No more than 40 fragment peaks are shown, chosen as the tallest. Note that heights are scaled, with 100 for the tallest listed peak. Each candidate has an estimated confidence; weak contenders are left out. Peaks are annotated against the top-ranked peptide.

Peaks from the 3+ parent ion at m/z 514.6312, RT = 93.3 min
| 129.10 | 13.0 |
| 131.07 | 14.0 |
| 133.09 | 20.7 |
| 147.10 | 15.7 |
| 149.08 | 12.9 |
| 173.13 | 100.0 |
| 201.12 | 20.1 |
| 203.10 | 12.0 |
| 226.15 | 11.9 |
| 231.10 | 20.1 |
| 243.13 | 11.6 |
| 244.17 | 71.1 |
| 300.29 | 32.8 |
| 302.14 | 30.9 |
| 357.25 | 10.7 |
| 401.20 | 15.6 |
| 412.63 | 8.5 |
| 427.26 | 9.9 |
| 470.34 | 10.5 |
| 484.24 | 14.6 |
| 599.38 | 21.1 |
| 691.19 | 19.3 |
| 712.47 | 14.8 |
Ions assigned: [(173.13, "a2"), (244.17, "y2"), (302.14, "TEA internal"), (599.38, "y5"), (201.12, "b2"), (231.10, "TE internal"), (401.20, "TEAV internal"), (712.47, "y6"), (484.24, "b5-H2O"), (129.10, "y1-H2O"), (203.10, "TE-CO internal"), (226.15, "y2-H2O"), (357.25, "y3"), (470.34, "y4"), (427.26, "y8-NH3 2+")]
Suggested sequence: SITEAVASALEIIPK
Match confidence: 0.90
Precursor error: +0.4 ppm | Share of listed intensity explained: 74% | Backbone bonds with an ion: 6 of 14 | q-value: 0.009 | Organism: Plasmodium falciparum

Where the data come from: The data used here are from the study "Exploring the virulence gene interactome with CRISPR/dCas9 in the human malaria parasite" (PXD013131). Sampled organism(s): Plasmodium falciparum 3D7. Sample conditions: strain: 3D7. enzyme=trypsin. The instrument was Q Exactive HF-X, and the fragmentation method was HCD.